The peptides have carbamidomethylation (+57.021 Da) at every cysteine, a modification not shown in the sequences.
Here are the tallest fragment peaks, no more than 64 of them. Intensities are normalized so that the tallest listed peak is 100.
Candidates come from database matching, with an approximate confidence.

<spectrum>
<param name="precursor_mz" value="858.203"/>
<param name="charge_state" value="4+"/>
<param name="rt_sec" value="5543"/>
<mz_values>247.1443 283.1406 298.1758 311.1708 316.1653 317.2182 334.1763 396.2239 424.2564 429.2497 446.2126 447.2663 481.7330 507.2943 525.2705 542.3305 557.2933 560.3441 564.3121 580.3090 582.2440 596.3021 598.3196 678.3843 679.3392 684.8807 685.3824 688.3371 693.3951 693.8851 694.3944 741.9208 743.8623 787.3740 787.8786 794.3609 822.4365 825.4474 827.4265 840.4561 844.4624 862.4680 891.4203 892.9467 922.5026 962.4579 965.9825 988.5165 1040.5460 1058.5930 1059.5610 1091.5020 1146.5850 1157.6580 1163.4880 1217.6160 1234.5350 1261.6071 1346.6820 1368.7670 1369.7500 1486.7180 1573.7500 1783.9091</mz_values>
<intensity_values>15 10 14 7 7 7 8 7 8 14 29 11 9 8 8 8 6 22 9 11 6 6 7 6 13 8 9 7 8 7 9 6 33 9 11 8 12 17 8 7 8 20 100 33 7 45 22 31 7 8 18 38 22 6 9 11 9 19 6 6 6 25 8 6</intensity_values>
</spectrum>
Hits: {"FVSLISSQPVVQTLFPLSPQGLEAPDDEIFR": "99%"}
Modifications: none; Molecular formula: C158H245N37O48; Monoisotopic mass: 3428.7868 Da; Bonds covered: 16 of 30; Protein's organism: Synechocystis sp.; Precursor neutral mass: 3428.783 Da; Stretches of unproven order: F1-V2, S6-Q8, P9-V10, Q12-L14, F15-L17, P19-Q20, G21-L22, E28-R31
Annotation:
b2 247.1443
internal PQG 283.1406
internal PLS 298.1758
b3-H2O 316.1653
b3 334.1763
internal PQGL 396.2239
internal QPVV 424.2564
b4-H2O 429.2497
y7^2+ 446.2126
y8^2+ 481.7330
internal PQGLE 525.2705
b5-H2O 542.3305
b5 560.3441
y4 564.3121
internal PLSPQG 580.3090
internal PQGLEA 596.3021
y5 679.3392
y13^2+ 743.8623
y14^2+ 787.3740
y14^2+ 13C 787.8786
y6 794.3609
b8-H2O 844.4624
b8 862.4680
y7 891.4203
y8 962.4579
y17^2+ 965.9825
b10 1058.5930
y9 1091.5020
b11 1157.6580
y11 1261.6071
y13 1486.7180
y14 1573.7500

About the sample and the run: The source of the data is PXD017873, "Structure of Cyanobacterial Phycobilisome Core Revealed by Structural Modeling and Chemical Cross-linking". The specimen is from Synechocystis sp. PCC 6803 substr. GT-S. Recorded for this sample: treatment: BS3 chemical cross-linking. Proteins were cut into peptides with trypsin. Data acquired on Q Exactive HF.